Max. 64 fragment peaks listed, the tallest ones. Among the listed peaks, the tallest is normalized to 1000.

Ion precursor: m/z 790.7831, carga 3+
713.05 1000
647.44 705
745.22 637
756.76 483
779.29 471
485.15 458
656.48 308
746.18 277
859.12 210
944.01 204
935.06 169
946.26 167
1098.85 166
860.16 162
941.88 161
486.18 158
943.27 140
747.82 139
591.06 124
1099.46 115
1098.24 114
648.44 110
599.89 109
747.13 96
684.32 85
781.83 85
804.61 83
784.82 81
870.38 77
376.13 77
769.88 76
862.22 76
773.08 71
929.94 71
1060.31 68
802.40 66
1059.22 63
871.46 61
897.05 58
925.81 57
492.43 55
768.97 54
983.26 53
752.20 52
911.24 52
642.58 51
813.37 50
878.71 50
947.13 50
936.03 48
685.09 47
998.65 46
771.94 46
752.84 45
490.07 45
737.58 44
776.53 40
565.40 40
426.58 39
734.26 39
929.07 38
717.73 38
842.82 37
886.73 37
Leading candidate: (tmt)-NIGGISVIQSLLSNPYPNVR, probability 0.99
PTMs: a TMT 6/10/11-plex tag on the N-terminus | Mass error: +0.2 ppm | Share of listed intensity explained: 58% | Stretches of unproven order: N1-G3, G4-I5, S6-V7, I8-S10, P15-Y16, P17-V19
Interpreted peaks: 485.15 (y4); 745.22 (y6); 859.12 (y7); 946.26 (y8); 929.07 (y17^2); 684.32 (b5); 870.38 (b7); 599.89 (b10^2); 656.48 (b11^2); 713.05 (b12^2); 756.76 (b13^2); 813.37 (b14^2); 944.01 (b16^2); 1098.85 (b19^2); 647.44 (b11-H2O^2); 804.61 (b14-H2O^2); 784.82 (precursor-H2O^3); 746.18 (y6+i); 947.13 (y8+i)

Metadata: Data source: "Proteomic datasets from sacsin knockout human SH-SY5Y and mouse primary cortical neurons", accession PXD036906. The sample was taken from Mus musculus. Enzyme used for proteolysis: trypsin. Spectra were acquired by CID fragmentation. Fragment tolerance: 0.5 m/z.